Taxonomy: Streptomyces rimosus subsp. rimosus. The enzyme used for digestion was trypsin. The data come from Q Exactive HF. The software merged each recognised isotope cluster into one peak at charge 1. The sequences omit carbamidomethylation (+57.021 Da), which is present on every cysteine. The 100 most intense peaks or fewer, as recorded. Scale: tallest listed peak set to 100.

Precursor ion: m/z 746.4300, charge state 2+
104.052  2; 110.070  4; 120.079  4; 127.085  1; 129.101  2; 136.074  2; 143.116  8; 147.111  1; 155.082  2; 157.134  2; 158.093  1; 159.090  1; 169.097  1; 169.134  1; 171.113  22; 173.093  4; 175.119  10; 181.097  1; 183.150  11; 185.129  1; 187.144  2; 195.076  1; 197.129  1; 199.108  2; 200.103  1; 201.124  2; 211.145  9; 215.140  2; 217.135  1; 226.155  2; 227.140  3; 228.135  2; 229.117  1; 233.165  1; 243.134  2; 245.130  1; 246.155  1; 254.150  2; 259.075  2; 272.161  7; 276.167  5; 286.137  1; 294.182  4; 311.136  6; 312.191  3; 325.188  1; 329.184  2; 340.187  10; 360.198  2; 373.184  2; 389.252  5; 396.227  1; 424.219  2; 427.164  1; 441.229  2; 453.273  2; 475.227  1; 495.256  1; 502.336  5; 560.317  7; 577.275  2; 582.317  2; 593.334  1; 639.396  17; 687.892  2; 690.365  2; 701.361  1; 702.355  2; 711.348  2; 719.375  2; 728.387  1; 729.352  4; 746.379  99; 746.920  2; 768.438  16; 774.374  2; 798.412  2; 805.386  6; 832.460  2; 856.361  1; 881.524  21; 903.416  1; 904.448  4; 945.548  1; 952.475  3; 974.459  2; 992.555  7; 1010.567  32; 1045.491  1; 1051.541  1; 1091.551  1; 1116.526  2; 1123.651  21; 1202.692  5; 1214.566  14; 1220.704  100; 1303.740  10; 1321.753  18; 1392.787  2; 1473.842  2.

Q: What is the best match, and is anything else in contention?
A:
  VATPLELEHLLTR: 0.99

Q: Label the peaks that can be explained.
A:
110.070 → immonium H
143.116 → a2
155.082 → int(AT-H2O)
158.093 → y1-NH3
171.113 → b2
173.093 → int(AT)
175.119 → y1
181.097 → int(TP-H2O)
183.150 → int(PL-CO)
187.144 → int(LT-CO)
197.129 → int(LT-H2O)
199.108 → int(TP)
211.145 → int(PL)
215.140 → int(LT)
243.134 → int(LE)
254.150 → b3-H2O
272.161 → b3
276.167 → y2
294.182 → int(TPL-H2O)
312.191 → int(TPL)
340.187 → int(PLE)
389.252 → y3
453.273 → int(PLEL)
502.336 → y4
582.317 → int(PLELE)
593.334 → b6-H2O
639.396 → y5
687.892 → y12-H2O(2+)
719.375 → int(PLELEH)
768.438 → y6
881.524 → y7
992.555 → y8-H2O
1010.567 → y8
1123.651 → y9
1202.692 → y10-H2O
1220.704 → y10
1303.740 → y11-H2O
1321.753 → y11
1392.787 → y12